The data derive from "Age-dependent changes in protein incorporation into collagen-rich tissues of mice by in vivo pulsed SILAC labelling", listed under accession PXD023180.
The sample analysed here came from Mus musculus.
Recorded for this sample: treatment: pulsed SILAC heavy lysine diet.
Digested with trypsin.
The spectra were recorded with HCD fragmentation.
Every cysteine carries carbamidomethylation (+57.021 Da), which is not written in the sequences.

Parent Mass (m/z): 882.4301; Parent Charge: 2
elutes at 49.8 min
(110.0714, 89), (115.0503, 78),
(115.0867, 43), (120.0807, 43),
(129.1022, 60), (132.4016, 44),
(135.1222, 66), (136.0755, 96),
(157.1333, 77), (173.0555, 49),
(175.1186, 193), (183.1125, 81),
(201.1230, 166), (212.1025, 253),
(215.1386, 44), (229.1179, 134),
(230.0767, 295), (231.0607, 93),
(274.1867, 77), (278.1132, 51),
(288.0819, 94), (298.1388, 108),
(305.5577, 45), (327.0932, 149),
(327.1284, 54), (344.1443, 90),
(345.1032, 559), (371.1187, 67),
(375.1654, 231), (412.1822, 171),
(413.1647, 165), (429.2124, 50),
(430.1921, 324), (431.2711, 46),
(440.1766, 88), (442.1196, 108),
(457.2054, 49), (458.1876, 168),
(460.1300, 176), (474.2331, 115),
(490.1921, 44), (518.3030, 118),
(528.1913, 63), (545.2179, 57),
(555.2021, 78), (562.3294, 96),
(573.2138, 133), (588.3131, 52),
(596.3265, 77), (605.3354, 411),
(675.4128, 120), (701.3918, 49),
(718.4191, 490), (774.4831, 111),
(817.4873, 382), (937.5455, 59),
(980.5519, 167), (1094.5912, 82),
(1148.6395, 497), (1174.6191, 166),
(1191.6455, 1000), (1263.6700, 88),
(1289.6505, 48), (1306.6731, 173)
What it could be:
  GGDDLDPNYVLSSR[Deamidated]VR - high, 90%
Mods: citrullination on R14
Formula: C74H118N22O28
Error: -1.7 ppm
Share of listed intensity explained: 74%
Bonds covered: 14 of 15
Precursor neutral mass: 1762.846 Da
Ion assignments:
m/z 115.0503: b2
m/z 136.0755: immonium Y
m/z 173.0555: internal-GD
m/z 175.1186: y1
m/z 183.1125: internal-LS-H2O
m/z 201.1230: internal-LS
m/z 212.1025: internal-PN
m/z 229.1179: internal-DL
m/z 230.0767: b3
m/z 231.0607: internal-DD
m/z 274.1867: y2
m/z 278.1132: internal-NY
m/z 288.0819: internal-GDD
m/z 327.0932: b4-H2O
m/z 327.1284: internal-DPN
m/z 344.1443: internal-DDL
m/z 345.1032: b4
m/z 375.1654: internal-PNY
m/z 430.1921: a5
m/z 431.2711: y3
m/z 440.1766: b5-H2O
m/z 458.1876: b5
m/z 474.2331: internal-PNYV
m/z 490.1921: internal-DPNY
m/z 518.3030: y4
m/z 545.2179: a6
m/z 555.2021: b6-H2O
m/z 573.2138: b6
m/z 588.3131: y5-NH3
m/z 596.3265: y10^2
m/z 605.3354: y5
m/z 701.3918: y6-NH3
m/z 718.4191: y6
m/z 817.4873: y7
m/z 980.5519: y8
m/z 1094.5912: y9
m/z 1174.6191: y10-NH3
m/z 1191.6455: y10
m/z 1289.6505: y11-NH3
m/z 1306.6731: y11